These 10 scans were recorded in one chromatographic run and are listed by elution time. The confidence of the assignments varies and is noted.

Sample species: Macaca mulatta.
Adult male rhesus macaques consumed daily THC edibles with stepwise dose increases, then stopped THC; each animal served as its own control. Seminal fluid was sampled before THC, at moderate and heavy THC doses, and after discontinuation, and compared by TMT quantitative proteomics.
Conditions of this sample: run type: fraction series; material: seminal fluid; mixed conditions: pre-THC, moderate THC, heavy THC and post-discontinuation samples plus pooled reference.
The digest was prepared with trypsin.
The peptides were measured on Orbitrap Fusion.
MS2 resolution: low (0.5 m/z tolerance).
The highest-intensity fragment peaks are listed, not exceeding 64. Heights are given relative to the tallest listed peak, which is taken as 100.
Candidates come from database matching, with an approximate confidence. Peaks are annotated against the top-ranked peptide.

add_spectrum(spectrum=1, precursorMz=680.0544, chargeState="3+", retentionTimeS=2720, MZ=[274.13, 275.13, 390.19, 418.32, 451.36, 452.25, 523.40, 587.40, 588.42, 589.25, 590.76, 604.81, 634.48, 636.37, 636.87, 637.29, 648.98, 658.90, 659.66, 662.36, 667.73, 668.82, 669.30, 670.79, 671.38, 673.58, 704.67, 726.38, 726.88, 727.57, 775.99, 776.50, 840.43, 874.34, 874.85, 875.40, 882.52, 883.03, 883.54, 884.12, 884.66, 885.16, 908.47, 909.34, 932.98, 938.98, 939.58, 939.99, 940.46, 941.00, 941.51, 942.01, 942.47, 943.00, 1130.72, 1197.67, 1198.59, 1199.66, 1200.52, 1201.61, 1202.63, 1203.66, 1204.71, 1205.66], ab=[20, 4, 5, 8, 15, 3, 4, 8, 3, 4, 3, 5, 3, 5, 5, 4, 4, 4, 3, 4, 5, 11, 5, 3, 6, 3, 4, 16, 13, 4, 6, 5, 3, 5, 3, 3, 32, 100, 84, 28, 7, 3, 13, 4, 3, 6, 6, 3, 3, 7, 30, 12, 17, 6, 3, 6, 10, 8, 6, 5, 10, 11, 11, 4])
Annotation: 274.13 (y2 +VR); 587.40 (y5 +VVD); 908.47 (b3 +(+304.21)-NK(+304.21)G); 668.82 (b6 2+ +HYQ); 726.38 (b7 2+ +N(+0.98)); 775.99 (b8 2+ +V); 883.03 (b10 2+ +VD); 588.42 (y5 13C); 909.34 (b3 13C)
Ranking:
  (+304.21)-NK(+304.21)GHYQN(+0.98)VVDVR (low, 40%)
  (+304.21)-NK(+304.21)GHYQ(+0.98)NVVDVR (very low, 5%)
  (+304.21)-NK(+304.21)GHYQNVVDVR at M+1 (very low, 5%)
A deamidated peptide is hard to tell from a heavier isotope of the unmodified one.

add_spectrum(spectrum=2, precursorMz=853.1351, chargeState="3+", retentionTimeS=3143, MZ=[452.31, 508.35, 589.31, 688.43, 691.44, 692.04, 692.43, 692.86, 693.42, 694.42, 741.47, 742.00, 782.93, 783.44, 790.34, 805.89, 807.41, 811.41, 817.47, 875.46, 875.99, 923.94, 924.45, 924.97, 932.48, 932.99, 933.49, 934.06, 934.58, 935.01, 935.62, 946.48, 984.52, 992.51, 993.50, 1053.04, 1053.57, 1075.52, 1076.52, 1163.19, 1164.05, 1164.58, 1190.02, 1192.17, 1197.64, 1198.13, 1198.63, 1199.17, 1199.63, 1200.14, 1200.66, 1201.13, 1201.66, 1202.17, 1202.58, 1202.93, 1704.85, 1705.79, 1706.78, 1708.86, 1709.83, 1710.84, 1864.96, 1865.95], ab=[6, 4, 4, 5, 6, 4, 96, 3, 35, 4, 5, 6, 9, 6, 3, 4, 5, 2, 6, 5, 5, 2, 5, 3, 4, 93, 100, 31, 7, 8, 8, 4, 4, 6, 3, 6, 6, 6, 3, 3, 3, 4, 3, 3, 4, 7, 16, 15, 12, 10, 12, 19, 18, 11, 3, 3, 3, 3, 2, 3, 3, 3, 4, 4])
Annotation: 508.35 (y2 +GK(+304.21)); 692.43 (y4 +PS); 807.41 (y5 +D); 992.51 (y7 +GQ); 741.47 (y9 2+ +GK(+304.21)); 805.89 (y10 2+ +E); 984.52 (y13 2+ +VEE); 1053.04 (y14 2+ +H); 452.31 (b1 +(+304.21)-F); 589.31 (b2 +H); 688.43 (b3 +V); 817.47 (b4 +E); 946.48 (b5 +E); 1075.52 (b6 +E); 782.93 (b8 2+ +GK(+304.21)); 811.41 (b9 2+ +G); 875.46 (b10 2+ +Q); 1864.96 (b11 +D); 932.99 (b11 2+); 923.94 (b11-H2O 2+); 993.50 (y7 13C); 1076.52 (b6 13C); 1865.95 (b11 13C)
Ranking:
  (+304.21)-FHVEEEGK(+304.21)GQDPSGK(+304.21) at M+1 (very high, 99%)

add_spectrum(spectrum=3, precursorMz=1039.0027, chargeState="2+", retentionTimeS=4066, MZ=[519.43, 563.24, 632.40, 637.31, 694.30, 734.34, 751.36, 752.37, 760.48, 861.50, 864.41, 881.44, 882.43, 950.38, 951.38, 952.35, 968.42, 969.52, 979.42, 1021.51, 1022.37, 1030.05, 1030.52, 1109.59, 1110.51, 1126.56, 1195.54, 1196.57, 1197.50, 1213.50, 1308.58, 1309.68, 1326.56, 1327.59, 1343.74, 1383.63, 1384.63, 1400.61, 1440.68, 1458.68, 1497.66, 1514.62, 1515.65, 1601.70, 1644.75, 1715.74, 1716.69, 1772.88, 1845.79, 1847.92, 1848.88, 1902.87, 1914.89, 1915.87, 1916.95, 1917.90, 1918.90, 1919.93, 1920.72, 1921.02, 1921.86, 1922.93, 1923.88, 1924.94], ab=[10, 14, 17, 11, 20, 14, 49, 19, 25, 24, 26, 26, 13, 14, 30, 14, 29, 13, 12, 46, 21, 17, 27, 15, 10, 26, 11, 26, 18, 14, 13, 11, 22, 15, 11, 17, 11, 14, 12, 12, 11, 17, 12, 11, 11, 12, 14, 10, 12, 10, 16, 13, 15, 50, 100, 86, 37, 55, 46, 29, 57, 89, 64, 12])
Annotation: 637.31 (y7); 694.30 (y8 +G); 751.36 (y9 +G); 864.41 (y10 +L); 951.38 (y11 +S); 1109.59 (y13 +AS); 1196.57 (y14 +S); 1343.74 (y15 +F); 1400.61 (y16 +G); 1514.62 (y18 +GG); 1601.70 (y19 +S); 1715.74 (y21 +GG); 563.24 (b4); 734.34 (b7 +GGG); 881.44 (b8 +F); 968.42 (b9 +S); 1126.56 (b11 +AS); 1213.50 (b12 +S); 1383.63 (b14 +LG); 1440.68 (b15 +G); 1497.66 (b16 +G); 1644.75 (b17 +F); 1902.87 (b21); 950.38 (b9-H2O); 1021.51 (b10-H2O); 1195.54 (b12-H2O); 1308.58 (b13-H2O); 1326.56 (b13 or y15-NH3); 1030.05 (precursor-H2O 2+); 752.37 (y9 13C); 882.43 (b8 13C); 952.35 (y11 13C); 969.52 (b9 13C); 1022.37 (b10-H2O 13C); 1110.51 (y13 13C); 1197.50 (y14 13C); 1309.68 (b13-H2O 13C); 1384.63 (b14 13C); 1515.65 (y18 13C); 1716.69 (y21 13C)
Ranking:
  (+304.21)-GGGSGGGFSASSLGGGFGGGSR (very high, 99%)

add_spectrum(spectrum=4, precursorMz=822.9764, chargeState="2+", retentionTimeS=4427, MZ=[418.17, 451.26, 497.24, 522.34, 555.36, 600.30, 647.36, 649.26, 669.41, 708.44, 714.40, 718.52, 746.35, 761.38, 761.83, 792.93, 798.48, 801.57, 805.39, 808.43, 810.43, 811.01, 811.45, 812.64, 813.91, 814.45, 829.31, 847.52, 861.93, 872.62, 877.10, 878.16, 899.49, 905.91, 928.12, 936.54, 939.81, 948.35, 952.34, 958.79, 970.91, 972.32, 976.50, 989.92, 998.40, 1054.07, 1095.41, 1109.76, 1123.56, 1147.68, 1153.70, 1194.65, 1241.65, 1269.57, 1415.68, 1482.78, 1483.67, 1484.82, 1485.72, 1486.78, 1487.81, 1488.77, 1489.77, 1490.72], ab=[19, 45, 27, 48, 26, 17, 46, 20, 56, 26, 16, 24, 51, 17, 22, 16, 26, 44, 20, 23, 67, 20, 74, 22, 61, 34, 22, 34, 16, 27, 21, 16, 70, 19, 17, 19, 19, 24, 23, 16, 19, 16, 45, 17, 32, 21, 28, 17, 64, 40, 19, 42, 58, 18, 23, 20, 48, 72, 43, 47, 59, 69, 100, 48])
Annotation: 451.26 (y1 +K(+304.21)); 522.34 (y2 +A); 669.41 (y3 +F); 798.48 (y4 +E); 899.49 (y5 +T); 998.40 (y6 +V); 1241.65 (y8 +NE); 647.36 (b3 +(+304.21)-VNE); 746.35 (b4 +V); 847.52 (b5 +T); 976.50 (b6 +E); 1123.56 (b7 +F); 1194.65 (b8 +A); 813.91 (precursor-H2O 2+)
Ranking:
  (+304.21)-VNEVTEFAK(+304.21) (very high, 99%)

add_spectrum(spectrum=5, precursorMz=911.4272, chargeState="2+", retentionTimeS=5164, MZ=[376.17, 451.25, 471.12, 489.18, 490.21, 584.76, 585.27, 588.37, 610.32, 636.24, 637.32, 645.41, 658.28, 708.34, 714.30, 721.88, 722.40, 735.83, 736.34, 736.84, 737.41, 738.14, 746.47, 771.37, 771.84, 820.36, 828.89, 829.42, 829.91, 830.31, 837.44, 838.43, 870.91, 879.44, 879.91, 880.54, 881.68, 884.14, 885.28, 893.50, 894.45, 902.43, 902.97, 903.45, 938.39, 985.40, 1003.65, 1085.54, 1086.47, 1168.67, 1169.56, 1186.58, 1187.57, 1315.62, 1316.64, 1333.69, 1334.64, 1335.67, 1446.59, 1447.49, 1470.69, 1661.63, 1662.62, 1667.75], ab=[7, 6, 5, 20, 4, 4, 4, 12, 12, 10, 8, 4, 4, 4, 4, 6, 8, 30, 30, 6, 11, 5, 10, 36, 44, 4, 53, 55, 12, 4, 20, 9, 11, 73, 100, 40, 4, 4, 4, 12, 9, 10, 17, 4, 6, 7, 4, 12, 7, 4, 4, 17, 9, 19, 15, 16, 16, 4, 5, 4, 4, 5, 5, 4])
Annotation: 489.18 (y4); 636.24 (y5 +F); 985.40 (y8 +TFT); 1446.59 (y12); 376.17 (b1 +(+304.21)-A); 637.32 (b3 +FN); 708.34 (b4 +A); 837.44 (b5 +E); 938.39 (b6 +T); 1085.54 (b7 +F); 1186.58 (b8 +T); 1333.69 (b9 +F); 1470.69 (b10 +H); 735.83 (b10 2+); 771.84 (b11 2+ +A); 828.89 (b12 2+ +D); 471.12 (y4-H2O); 820.36 (b5-NH3); 1168.67 (b8-H2O); 1315.62 (b9-H2O); 902.43 (precursor-H2O 2+); 490.21 (y4 13C); 838.43 (b5 13C); 1086.47 (b7 13C); 1187.57 (b8 13C); 1334.64 (b9 13C); 1447.49 (y12 13C)
Ranking:
  (+304.21)-AFNAETFTFHADM(+15.99) (very high, 99%)

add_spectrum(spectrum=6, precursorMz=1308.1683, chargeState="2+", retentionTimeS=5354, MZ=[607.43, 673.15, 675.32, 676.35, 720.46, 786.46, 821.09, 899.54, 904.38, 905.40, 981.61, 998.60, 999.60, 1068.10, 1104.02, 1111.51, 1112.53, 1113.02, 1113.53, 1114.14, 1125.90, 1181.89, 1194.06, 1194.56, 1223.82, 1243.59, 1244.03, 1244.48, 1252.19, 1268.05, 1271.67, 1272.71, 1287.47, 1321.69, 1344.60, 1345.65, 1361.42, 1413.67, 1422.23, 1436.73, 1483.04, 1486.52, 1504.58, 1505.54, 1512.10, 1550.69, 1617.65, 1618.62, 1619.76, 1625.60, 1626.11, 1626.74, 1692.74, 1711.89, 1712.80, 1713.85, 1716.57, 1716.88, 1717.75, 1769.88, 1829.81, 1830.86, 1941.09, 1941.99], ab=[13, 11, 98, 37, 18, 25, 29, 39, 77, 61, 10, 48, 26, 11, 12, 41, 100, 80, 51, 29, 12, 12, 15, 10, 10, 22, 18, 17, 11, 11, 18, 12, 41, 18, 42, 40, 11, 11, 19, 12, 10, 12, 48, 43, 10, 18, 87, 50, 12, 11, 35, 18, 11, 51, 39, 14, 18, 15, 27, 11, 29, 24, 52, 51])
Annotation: 675.32 (y6); 904.38 (y9 +GGD); 1287.47 (y13); 1344.60 (y14 +G); 1504.58 (y15 +C(+57.02)); 1617.65 (y16 +I); 1716.88 (y17 +V); 1829.81 (y18 +L); 1112.53 (y22 2+); 786.46 (b5); 899.54 (b6 +L); 998.60 (b7 +V); 1271.67 (b9 +IC(+57.02)); 1711.89 (b14); 1486.52 (y15-H2O); 676.35 (y6 13C); 999.60 (b7 13C); 1272.71 (b9 13C); 1345.65 (y14 13C); 1505.54 (y15 13C); 1618.62 (y16 13C); 1712.80 (b14 13C); 1830.86 (y18 13C)
Ranking:
  (+304.21)-SPPTVLVIC(+57.02)GPGNN(+0.98)GGDGLVC(+57.02)AR (high, 90%)

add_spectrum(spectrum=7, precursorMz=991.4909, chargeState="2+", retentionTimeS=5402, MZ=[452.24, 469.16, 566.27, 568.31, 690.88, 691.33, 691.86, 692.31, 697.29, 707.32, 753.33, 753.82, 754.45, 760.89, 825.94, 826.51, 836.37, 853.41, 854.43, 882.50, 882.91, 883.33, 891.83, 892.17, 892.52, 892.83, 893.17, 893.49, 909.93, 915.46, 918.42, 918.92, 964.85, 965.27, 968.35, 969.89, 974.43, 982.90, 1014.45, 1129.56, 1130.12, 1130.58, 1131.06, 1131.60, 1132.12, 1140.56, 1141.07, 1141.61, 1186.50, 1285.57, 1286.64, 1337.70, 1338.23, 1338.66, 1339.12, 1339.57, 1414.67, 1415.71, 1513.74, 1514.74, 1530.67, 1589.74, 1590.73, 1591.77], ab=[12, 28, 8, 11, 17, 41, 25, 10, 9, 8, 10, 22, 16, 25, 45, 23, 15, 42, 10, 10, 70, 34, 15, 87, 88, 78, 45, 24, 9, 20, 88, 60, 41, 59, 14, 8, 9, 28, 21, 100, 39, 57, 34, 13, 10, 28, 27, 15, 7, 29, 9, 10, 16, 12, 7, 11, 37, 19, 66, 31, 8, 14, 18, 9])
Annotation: 469.16 (y4); 568.31 (y5 +V); 697.29 (y6 +E); 853.41 (y8 +GV); 968.35 (y9 +D); 1530.67 (y13); 452.24 (b1 +(+304.21)-F); 566.27 (b2 +N); 915.46 (b4 +WY); 1014.45 (b5 +V); 1129.56 (b6 +D); 1186.50 (b7 +G); 1285.57 (b8 +V); 1414.67 (b9 +E); 1513.74 (b10 +V); 825.94 (b11 2+ +H); 882.91 (b12 2+ +N); 918.42 (b13 2+ +A); 836.37 (y8-NH3); 854.43 (y8 13C); 1286.64 (b8 13C); 1415.71 (b9 13C); 1514.74 (b10 13C)
Ranking:
  (+304.21)-FNWYVDGVEVHNAQ (very high, 99%)

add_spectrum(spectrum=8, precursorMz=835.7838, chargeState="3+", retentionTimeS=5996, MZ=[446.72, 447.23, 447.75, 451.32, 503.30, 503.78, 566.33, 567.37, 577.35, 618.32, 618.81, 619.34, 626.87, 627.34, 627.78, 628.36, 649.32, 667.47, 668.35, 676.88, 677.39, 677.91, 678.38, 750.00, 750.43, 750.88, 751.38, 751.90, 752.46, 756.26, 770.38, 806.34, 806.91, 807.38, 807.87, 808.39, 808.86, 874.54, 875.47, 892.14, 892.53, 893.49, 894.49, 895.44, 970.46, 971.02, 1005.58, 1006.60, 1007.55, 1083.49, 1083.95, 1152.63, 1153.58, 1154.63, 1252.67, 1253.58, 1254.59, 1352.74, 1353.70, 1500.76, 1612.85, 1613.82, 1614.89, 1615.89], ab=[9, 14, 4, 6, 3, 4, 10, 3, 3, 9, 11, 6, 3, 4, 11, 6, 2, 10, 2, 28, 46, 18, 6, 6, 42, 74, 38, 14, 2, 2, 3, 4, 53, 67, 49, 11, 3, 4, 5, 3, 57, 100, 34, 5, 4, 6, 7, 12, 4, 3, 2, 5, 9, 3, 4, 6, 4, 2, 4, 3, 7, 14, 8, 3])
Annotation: 451.32 (y1 +K(+304.21)); 566.33 (y2 +D); 667.47 (y3 +T); 893.49 (y5 +PQ(+0.98)); 447.23 (y5 2+); 1006.60 (y6 +L); 503.78 (y6 2+); 1153.58 (y7 +F); 577.35 (y7 2+); 1252.67 (y8 +V); 626.87 (y8 2+); 1253.58 (b9); 627.78 (b9 2+); 1352.74 (b10 +V); 676.88 (b10 2+); 750.88 (b11 2+ +F); 1612.85 (b12 +L); 807.38 (b12 2+); 970.46 (b15 2+ +PQ(+0.98)T); 649.32 (y3-H2O); 875.47 (y5-H2O); 567.37 (y2 13C); 668.35 (y3 13C); 894.49 (y5 13C); 1007.55 (y6 13C); 1154.63 (y7 13C); 1254.59 (b9 13C)
Ranking:
  (+304.21)-AQGFTEDSIVFLPQ(+0.98)TDK(+304.21) (low, 40%)
  (+304.21)-AQ(+0.98)GFTEDSIVFLPQTDK(+304.21) (very low, 15%)
Same sequence; the site is what is uncertain.

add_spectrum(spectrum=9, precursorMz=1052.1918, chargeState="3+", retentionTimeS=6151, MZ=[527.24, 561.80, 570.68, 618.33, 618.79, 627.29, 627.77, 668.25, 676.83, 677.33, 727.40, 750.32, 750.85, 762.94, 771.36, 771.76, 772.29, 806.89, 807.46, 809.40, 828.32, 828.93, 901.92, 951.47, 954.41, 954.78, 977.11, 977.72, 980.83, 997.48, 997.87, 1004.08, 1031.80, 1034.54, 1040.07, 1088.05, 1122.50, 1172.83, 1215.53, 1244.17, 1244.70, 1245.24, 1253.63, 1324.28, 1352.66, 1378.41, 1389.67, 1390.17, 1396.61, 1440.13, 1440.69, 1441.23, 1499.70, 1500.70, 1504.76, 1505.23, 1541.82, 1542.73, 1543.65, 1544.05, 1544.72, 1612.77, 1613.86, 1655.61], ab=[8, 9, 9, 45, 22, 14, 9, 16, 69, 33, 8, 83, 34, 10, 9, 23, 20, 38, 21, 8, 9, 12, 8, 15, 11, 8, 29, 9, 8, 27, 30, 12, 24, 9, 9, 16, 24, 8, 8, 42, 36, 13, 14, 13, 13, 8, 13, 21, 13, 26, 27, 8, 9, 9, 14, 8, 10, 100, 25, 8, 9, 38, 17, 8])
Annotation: 668.25 (y5); 1215.53 (y7 +DK(+304.21)); 1542.73 (y10 +PQ(+0.98)T); 1655.61 (y11 +L); 828.32 (y11 2+); 901.92 (y12 2+ +F); 951.47 (y13 2+ +V); 809.40 (b5); 1253.63 (b9); 1352.66 (b10 +V); 676.83 (b10 2+); 1499.70 (b11 +F); 750.32 (b11 2+); 1612.77 (b12 +L); 806.89 (b12 2+); 1244.17 (b17 2+); 1324.28 (b18 2+ +C(+57.02)); 1389.67 (b19 2+ +M); 1440.69 (b20 2+ +T); 1504.76 (b21 2+ +E); 1122.50 (b8-H2O); 1500.70 (b11 13C); 1543.65 (y10 13C); 1613.86 (b12 13C)
Ranking:
  (+304.21)-AQGFTEDSIVFLPQ(+0.98)TDK(+304.21)C(+57.02)MTEQ (high, 95%)

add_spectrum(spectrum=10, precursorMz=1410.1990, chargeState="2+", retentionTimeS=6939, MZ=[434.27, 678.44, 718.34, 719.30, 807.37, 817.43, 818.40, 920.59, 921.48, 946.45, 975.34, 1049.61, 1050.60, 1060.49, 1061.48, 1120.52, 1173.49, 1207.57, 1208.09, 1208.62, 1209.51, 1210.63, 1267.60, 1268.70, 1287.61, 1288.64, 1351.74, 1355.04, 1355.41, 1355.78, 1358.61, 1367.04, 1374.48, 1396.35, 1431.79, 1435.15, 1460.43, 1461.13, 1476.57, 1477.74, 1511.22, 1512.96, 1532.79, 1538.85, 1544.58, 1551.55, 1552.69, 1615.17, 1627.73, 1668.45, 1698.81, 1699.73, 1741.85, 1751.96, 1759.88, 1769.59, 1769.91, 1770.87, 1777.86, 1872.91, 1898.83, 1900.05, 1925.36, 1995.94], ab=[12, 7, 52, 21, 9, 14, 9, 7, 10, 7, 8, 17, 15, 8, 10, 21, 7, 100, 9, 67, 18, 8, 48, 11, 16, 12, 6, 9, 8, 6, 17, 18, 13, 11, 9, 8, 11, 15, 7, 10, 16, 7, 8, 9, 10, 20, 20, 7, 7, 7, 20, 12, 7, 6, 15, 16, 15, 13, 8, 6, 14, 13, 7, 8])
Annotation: 718.34 (y6); 817.43 (y7 +V); 946.45 (y8 +E); 1060.49 (y9 +N); 1173.49 (y10 +L); 1287.61 (y11 +N); 1698.81 (y14 +FYT); 1769.91 (y15 +A); 1898.83 (y16 +E); 434.27 (b1 +(+304.21)-E); 678.44 (b3 +PF); 807.37 (b4 +E); 920.59 (b5 +L); 1049.61 (b6 +E); 1120.52 (b7 +A); 1267.60 (b8 +F); 1872.91 (b13); 1751.96 (y15-H2O); 1627.73 (b11-H2O); 1741.85 (b12-NH3); 719.30 (y6 13C); 818.40 (y7 13C); 1268.70 (b8 13C); 1288.64 (y11 13C); 1699.73 (y14 13C); 1770.87 (y15 13C)
Ranking:
  (+304.21)-EPFELEAFYTNLNEVPYPDAR at M+1 (high, 95%)